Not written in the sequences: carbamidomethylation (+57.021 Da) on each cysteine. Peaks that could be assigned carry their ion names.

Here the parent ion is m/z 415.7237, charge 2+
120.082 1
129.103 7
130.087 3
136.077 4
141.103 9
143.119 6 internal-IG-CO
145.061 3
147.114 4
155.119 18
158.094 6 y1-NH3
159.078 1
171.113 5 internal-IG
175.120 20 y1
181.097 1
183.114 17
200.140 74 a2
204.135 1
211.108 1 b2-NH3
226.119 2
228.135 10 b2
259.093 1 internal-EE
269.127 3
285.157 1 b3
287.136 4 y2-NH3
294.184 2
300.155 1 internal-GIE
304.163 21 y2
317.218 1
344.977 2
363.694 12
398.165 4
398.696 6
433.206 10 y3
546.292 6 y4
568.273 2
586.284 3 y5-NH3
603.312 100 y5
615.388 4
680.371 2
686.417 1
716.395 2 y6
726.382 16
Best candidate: NIGIEER
Assignment confidence: secure, 99%
PTMs: none | Bond coverage: 6 of 6 | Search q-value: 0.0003 | Measured neutral mass: 829.433 Da | Order not fixed by the main ion series: none

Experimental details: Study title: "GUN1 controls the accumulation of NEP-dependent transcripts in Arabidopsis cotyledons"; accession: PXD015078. The origin of the sample is Arabidopsis thaliana. Digested with trypsin. What were the spectra measured on? Q Exactive.